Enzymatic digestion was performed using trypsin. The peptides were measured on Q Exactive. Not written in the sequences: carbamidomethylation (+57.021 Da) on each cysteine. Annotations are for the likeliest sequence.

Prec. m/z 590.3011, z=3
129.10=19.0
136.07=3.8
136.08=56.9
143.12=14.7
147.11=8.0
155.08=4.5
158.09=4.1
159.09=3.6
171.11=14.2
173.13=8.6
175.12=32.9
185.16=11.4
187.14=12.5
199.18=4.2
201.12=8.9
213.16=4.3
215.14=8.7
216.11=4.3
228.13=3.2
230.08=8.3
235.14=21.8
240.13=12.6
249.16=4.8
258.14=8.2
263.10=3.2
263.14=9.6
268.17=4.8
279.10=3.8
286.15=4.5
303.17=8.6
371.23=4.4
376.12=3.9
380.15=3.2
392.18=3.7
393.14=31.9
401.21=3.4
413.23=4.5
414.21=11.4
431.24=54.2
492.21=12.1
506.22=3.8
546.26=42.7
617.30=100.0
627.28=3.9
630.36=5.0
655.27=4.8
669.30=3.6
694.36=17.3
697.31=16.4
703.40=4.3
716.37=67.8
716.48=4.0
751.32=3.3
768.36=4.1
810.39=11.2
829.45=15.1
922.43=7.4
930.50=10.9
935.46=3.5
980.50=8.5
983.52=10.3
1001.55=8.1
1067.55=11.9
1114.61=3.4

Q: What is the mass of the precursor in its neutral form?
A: Applying (m/z − 1.00728) × 3 yields 1767.881 Da.

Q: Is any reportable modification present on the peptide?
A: Negative.

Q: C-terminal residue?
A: Arginine (R)

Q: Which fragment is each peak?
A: 136.08 (imm(Y)), 143.12 (internal VA-CO), 158.09 (y1-NH3), 171.11 (internal VA), 175.12 (y1), 185.16 (internal LV-CO), 187.14 (internal TL-CO), 213.16 (internal LV), 215.14 (internal TL), 230.08 (internal ND), 235.14 (a2), 263.14 (b2), 279.10 (internal DY), 286.15 (y2-NH3), 303.17 (y2), 392.18 (internal DYL), 393.14 (internal YND), 413.23 (y3-H2O), 414.21 (y3-NH3), 431.24 (y3), 492.21 (b4), 506.22 (internal NDYL), 546.26 (y4), 617.30 (y5), 627.28 (a5), 655.27 (b5), 716.37 (y6), 768.36 (b6), 829.45 (y7), 922.43 (b8-H2O), 930.50 (y8), 983.52 (y9-H2O), 1114.61 (y10)

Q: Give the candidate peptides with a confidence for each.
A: VYNDYLATLVADQQR
Probability: 99%